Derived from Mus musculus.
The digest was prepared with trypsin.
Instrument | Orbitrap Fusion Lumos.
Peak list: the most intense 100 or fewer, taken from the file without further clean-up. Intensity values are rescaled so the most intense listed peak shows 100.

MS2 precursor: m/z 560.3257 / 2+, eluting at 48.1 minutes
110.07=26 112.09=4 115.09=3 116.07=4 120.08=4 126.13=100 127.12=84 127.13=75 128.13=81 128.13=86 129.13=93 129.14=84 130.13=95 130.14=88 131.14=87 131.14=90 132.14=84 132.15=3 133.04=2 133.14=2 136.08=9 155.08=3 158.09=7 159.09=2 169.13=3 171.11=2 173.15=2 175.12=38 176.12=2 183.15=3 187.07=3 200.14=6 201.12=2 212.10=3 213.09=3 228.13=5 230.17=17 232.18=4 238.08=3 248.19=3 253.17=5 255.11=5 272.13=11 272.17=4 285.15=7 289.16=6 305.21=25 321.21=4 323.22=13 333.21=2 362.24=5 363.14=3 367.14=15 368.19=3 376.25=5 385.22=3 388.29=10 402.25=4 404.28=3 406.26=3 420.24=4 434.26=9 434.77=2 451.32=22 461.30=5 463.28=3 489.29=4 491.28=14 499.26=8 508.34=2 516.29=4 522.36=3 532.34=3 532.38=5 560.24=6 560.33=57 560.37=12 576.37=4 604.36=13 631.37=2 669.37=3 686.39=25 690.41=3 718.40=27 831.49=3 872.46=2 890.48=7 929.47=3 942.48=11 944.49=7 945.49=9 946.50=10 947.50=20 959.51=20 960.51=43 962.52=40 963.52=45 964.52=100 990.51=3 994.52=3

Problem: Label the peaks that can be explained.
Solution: 175.12: y1 +R, 289.16: y2 +N, 402.25: y3 +I, 516.29: y4 +N, 686.39: y6 +GI, 434.26: b1 +[TMTpro]-E, 491.28: b2 +G, 604.36: b3 +I, 718.40: b4 +N, 831.49: b5 +I, 158.09: y1-NH3, 272.13: y2-NH3, 385.22: y3-NH3, 499.26: y4-NH3, 669.37: y6-NH3, 406.26: a1, 463.28: a2, 576.37: a3, 690.41: a4, 560.33: p^2, 285.15: int(GIN), 112.09: immonium R-NH3, 305.21: whole tag, 126.13: reporter ion, 127.12: reporter ion, 127.13: reporter ion, 128.13: reporter ion, 128.13: reporter ion, 129.13: reporter ion, 129.14: reporter ion, 130.13: reporter ion, 130.14: reporter ion, 131.14: reporter ion, 131.14: reporter ion, 132.14: reporter ion, 132.15: reporter ion, 133.14: reporter ion, 176.12: y1 M+1

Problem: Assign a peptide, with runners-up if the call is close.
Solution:
  [TMTpro]-EGININR [high]

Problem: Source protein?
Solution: Chromosome-associated kinesin KIF4 (Kif4, P33174), residues 260 to 266 (other genes whose proteins hold it: 1).

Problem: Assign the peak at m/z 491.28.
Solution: It is b2 at m/z 491.28: the first 2 residues (EG), charge 1+.